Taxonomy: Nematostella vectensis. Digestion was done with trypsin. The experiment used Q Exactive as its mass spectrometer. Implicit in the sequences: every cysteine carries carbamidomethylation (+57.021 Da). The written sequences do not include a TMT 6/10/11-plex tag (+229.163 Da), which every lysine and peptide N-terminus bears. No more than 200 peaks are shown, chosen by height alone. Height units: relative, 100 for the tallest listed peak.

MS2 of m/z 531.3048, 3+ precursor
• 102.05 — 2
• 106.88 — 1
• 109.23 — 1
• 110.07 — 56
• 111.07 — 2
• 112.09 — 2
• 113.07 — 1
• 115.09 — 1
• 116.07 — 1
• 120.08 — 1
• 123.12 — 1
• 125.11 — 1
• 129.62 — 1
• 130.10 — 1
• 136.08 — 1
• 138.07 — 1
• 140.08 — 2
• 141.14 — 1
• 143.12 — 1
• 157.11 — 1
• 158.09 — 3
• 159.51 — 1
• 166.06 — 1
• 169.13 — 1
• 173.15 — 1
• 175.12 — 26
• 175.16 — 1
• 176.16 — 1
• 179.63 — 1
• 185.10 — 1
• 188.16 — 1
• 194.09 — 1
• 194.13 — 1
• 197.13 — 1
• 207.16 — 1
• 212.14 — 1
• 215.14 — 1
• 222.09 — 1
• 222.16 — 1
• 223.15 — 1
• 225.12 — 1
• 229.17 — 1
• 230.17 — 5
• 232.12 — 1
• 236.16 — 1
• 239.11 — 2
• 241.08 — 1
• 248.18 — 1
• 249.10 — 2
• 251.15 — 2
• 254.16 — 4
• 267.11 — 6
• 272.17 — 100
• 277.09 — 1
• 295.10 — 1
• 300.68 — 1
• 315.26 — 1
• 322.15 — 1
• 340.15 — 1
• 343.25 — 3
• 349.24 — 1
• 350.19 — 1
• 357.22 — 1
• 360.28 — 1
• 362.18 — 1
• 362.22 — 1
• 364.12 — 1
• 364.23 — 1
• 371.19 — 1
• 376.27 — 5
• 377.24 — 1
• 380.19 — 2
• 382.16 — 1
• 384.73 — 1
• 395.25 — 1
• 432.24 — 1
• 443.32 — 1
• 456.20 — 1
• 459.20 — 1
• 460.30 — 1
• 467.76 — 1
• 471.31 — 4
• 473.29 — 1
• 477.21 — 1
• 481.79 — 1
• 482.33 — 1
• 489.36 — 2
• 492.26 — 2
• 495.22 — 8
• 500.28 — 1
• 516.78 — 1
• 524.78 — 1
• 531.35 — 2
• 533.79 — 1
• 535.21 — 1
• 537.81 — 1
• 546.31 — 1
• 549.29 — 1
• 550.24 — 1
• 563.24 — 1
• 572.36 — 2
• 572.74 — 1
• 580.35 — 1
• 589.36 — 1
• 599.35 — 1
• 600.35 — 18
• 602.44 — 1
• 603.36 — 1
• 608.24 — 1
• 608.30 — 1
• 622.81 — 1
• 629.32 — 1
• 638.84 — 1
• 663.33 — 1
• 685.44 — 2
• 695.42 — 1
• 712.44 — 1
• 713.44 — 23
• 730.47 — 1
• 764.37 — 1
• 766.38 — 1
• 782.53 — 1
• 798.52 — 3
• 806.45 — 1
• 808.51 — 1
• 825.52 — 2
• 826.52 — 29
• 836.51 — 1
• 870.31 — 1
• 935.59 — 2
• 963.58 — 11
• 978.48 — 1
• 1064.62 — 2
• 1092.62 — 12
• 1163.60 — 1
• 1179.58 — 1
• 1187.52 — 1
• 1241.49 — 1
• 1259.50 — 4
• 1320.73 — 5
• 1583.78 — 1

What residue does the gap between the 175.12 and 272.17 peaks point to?
With a residue mass of 97.05, proline (P) matches the gap of 97.05.

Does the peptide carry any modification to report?
No modification to report.

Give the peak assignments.
175.12 is y1 +R, 272.17 is y2 +P, 500.28 is y4 +ID, 629.32 is y5 +E, 766.38 is y6 +H, 343.25 is b1 +I, 471.31 is b2 +Q, 600.35 is b3 +E, 713.44 is b4 +L, 826.52 is b5 +L, 963.58 is b6 +H, 1092.62 is b7 +E, 603.36 is b8 2+ +I, 1320.73 is b9 +D, 157.11 is y1-H2O, 158.09 is y1-NH3, 254.16 is y2-H2O, 695.42 is b4-H2O, 808.51 is b5-H2O, 473.29 is b6-H2O 2+, 537.81 is b7-H2O 2+, 315.26 is a1, 443.32 is a2, 572.36 is a3, 685.44 is a4, 798.52 is a5, 935.59 is a6, 1064.62 is a7, 223.15 is internal-LH-CO, 239.11 is internal-HE-CO, 249.10 is internal-HE-H2O, 251.15 is internal-LH, 267.11 is internal-HE, 362.18 is internal-LHE-H2O, 364.23 is internal-LLH, 371.19 is internal-QEL, 380.19 is internal-LHE, 495.22 is internal-HEID, 102.05 is immonium E, 110.07 is immonium H, 112.09 is immonium R-NH3, 230.17 is tag ion, 111.07 is immonium H isotope

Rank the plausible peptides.
IQELLHEIDPR
Reliability: 0.99

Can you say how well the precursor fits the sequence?
The calculated m/z comes out at 531.3050, for an error of -0.4 ppm.